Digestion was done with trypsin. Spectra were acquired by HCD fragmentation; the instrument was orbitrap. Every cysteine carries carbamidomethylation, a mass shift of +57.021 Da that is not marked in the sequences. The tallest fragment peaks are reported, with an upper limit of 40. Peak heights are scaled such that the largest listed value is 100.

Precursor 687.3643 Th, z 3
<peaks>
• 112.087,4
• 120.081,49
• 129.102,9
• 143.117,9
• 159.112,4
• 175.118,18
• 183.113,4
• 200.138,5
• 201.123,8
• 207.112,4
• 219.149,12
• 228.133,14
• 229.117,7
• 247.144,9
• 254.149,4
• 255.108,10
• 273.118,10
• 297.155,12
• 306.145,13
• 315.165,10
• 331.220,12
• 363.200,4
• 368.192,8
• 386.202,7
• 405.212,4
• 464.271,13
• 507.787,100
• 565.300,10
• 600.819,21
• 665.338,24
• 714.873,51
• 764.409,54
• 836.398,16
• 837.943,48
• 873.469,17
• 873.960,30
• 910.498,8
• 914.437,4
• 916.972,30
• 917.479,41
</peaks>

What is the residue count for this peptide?
20 amino acid residues.

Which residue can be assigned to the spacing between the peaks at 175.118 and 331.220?
The distance between the peaks is 156.102, which fits the residue mass of arginine (R), 156.101.

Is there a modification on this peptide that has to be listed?
No, none.

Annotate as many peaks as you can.
- y1 +R, 175.118
- y2 +R, 331.220
- y8^2+, 464.271
- y9^2+ +S, 507.787
- y10^2+ +D, 565.300
- y11^2+ +A, 600.819
- y12^2+ +E, 665.338
- y13^2+ +V, 714.873
- y14^2+ +V, 764.409
- y15^2+ +F, 837.943
- y17^2+ +SA, 916.972
- b3 +GGI, 228.133
- b4 +S, 315.165
- b5 +A, 386.202
- b4-H2O, 297.155
- b5-H2O, 368.192
- a3, 200.138
- int IS-H2O, 183.113
- int IS, 201.123
- int FV-CO, 219.149
- int VE, 229.117
- int FV, 247.144
- int SAF, 306.145
- int SAFV, 405.212
- Imm-R-NH3, 112.087
- Imm-F, 120.081
- y17^2+ iso1, 917.479

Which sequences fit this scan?
GGISAFVVEADSPGITVERR
Confidence in the match: 99%

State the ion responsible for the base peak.
Identity of m/z 507.787: y9^2+ - the last 9 residues (SPGITVERR), charge 2+.